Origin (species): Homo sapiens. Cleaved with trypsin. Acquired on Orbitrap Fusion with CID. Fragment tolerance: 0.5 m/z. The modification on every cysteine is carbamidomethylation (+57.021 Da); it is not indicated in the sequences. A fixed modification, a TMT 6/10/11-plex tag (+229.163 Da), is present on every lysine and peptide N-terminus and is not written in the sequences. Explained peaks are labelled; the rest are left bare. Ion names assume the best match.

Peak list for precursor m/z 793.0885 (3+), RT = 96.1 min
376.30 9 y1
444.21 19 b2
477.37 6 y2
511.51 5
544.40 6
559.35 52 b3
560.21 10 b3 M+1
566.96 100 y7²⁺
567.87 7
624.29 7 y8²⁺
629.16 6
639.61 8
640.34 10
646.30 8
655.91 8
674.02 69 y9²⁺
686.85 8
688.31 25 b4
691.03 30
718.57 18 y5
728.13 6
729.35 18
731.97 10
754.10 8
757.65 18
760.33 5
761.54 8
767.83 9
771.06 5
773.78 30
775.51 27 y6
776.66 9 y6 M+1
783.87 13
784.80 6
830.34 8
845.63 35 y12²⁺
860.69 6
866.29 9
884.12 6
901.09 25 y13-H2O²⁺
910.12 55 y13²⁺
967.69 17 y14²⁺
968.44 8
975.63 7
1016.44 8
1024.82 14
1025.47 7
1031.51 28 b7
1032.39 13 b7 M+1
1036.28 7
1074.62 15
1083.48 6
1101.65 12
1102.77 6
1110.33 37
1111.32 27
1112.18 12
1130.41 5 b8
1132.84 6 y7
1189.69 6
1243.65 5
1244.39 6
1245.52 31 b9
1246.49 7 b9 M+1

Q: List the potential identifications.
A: VDDEPMDVDKGPGSTK
Reliability: near certain
Lower-ranked matches: none in contention

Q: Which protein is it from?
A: Protein Red (IK, Q13123), residues 389 to 404.